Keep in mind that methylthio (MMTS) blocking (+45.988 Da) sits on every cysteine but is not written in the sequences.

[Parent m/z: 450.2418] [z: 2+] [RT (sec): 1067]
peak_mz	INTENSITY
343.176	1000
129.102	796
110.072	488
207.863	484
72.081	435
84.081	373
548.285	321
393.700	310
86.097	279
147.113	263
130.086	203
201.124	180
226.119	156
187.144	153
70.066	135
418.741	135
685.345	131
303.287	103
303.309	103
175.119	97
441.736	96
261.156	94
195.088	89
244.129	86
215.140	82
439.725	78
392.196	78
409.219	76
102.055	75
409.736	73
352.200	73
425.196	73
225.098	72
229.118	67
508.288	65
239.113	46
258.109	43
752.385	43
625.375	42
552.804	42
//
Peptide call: LTHGVMNK
Posterior probability: 0.99
Runners-up: none
PTMs: none; Theoretical neutral mass: 898.4695 Da; Error: -0.5 ppm; Matched intensity: 73%; Bonds covered: 7 of 7; Taxon: Mus musculus; Observed mass: 898.469 Da
Fragment assignments: 72.081 is imm. V, 84.081 is imm. K-NH3, 86.097 is imm. L/I, 110.072 is imm. H, 129.102 is y1-H2O, 130.086 is y1-NH3, 147.113 is y1, 187.144 is a2, 195.088 is internal-HG, 215.140 is b2, 239.113 is internal-TH, 244.129 is y2-NH3, 261.156 is y2, 343.176 is y6(2+), 352.200 is b3, 392.196 is y3, 393.700 is y7(2+), 409.219 is b4, 425.196 is internal-HGVM, 508.288 is b5, 548.285 is y5, 685.345 is y6

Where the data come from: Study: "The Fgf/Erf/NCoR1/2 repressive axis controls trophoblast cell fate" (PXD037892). The sample was sourced from Mus musculus. Sample details: strain: TSGFP trophoblast stem cell line; material: trophoblast stem cells; genotype: Tbl1x-3xFlag overexpression; treatment: PD0325901; dose: 3 µM; extract: anti-FLAG co-immunoprecipitation of nuclear extract, on-bead digest; method: Q Exactive HF. The peptides result from digestion with trypsin. The experiment used HCD for fragmentation.